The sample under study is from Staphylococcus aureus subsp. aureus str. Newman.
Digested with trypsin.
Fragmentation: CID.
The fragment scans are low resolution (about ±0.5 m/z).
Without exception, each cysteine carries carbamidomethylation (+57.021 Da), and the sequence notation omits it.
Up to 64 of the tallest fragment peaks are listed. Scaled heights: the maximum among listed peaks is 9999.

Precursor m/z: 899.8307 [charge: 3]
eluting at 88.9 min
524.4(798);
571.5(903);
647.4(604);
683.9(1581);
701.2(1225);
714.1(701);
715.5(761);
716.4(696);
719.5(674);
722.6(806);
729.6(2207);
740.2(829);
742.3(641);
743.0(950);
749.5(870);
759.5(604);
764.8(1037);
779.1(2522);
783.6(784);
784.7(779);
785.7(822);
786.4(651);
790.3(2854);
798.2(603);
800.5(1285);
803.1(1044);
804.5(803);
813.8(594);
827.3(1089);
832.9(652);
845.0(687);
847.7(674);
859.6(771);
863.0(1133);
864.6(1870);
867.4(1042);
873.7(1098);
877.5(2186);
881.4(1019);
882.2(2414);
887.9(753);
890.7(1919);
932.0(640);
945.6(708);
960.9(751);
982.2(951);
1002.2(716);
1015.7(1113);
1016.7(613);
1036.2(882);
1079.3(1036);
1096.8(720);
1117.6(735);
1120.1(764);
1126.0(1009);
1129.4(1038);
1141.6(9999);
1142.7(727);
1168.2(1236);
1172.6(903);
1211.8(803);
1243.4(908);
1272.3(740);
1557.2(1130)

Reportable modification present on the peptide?
Yes. Modification list: a heavy SILAC label on K9 and a heavy SILAC label on K27.

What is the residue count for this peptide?
Peptide length = 27 residues.

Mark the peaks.
1141.6 y10; 571.5 y10²⁺; 1002.2 y19²⁺; 1079.3 y21²⁺ +PG; 1129.4 y22²⁺ +T; 1243.4 y25²⁺ +AGV; 701.2 b15²⁺; 729.6 b16²⁺ +G; 779.1 b17²⁺ +V; 827.3 b18²⁺ +P; 1272.3 b26²⁺; 877.5 y16²⁺ or b19²⁺; 1172.6 b13 or b24²⁺; 1142.7 y10 13C

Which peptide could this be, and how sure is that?
IVAGVTPGK(+8.01)GGQVVEGVPVFNTVEEAK(+8.01)
Probability correct: 99%

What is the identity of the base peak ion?
Ion: y10. m/z: 1141.6. Corresponds to the last 10 residues (PVFNTVEEAK), charge 1+.

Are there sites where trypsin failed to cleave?
The peptide contains none.

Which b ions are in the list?
b15, b16, b17, b18 and b26.

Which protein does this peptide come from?
Succinate--CoA ligase [ADP-forming] subunit alpha (sucD, P66866), residues 35 to 61.